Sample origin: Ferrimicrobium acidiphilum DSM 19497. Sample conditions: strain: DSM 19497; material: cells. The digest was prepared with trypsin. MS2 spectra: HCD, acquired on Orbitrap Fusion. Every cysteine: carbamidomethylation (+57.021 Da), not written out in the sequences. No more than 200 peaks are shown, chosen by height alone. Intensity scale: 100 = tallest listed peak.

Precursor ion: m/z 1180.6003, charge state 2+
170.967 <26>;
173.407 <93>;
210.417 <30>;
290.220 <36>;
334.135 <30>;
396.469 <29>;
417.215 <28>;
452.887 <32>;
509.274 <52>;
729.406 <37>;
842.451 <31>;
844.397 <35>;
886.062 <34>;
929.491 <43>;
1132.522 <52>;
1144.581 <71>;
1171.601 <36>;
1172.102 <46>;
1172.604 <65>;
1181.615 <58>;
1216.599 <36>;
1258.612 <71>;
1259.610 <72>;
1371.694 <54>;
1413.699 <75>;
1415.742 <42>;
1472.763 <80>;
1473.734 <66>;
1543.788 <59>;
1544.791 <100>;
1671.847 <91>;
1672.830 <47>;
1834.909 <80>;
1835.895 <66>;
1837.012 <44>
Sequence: QGNLLYQATLNSGAAQ[+0.9840]LGAAGAGGR
Estimated probability: 90%
Modifications: deamidation on Q16
Explained intensity: 57%
Bond coverage: 10 of 24
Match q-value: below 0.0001
Protein match: Flagellar hook protein FlgE (flgE, A0A0D8FTH9)
Fragment annotation: 417.215 -> y_5, 509.274 -> b_5-17, 729.406 -> y_9, 929.491 -> y_11, 1144.581 -> y_14, 1171.601 -> precursor-18(2+), 1172.102 -> precursor-18(2+)+i, 1172.604 -> precursor-18(2+)+2i, 1258.612 -> y_15, 1259.610 -> y_15+i, 1371.694 -> y_16, 1413.699 -> b_14-18, 1472.763 -> y_17, 1543.788 -> y_18, 1544.791 -> y_18+i, 1671.847 -> y_19, 1834.909 -> y_20